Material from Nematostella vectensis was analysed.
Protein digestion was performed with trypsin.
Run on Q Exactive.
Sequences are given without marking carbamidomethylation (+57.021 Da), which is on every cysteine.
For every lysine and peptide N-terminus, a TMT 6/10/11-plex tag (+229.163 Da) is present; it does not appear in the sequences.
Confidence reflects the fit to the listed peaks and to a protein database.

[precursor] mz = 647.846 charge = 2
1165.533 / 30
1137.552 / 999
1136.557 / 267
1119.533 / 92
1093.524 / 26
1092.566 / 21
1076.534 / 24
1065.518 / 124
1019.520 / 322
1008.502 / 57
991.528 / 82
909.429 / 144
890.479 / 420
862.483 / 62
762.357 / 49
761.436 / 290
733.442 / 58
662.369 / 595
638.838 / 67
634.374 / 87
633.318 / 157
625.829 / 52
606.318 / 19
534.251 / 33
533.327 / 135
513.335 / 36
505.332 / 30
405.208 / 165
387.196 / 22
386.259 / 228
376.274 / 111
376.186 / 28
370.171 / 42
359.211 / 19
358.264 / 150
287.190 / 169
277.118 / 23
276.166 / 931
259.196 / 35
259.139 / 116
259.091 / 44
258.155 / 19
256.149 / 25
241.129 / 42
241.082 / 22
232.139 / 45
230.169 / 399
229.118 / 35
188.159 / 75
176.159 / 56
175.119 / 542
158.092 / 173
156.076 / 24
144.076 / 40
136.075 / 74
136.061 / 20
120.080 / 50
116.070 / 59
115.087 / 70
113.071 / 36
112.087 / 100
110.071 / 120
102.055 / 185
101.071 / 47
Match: GVFEVEETR (0.99)
PTMs: only the fixed ones
Share of listed intensity explained: 70%
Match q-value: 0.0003
Assignments: 102.055 -> immonium E | 112.087 -> immonium R-NH3 | 120.080 -> immonium F | 158.092 -> y1-NH3 | 175.119 -> y1 | 229.118 -> EV internal | 230.169 -> intact tag | 241.082 -> EE-H2O internal | 258.155 -> y2-H2O | 259.091 -> EE internal | 259.139 -> y2-NH3 | 259.196 -> a1 | 276.166 -> y2 | 277.118 -> FE internal | 287.190 -> b1 | 358.264 -> a2 | 376.186 -> VFE internal | 386.259 -> b2 | 387.196 -> y3-H2O | 405.208 -> y3 | 505.332 -> a3 | 533.327 -> b3 | 534.251 -> y4 | 633.318 -> y5 | 634.374 -> a4 | 638.838 -> p-H2O++ | 662.369 -> b4 | 733.442 -> a5 | 761.436 -> b5 | 762.357 -> y6 | 862.483 -> a6 | 890.479 -> b6 | 909.429 -> y7 | 991.528 -> a7 | 1008.502 -> y8 | 1019.520 -> b7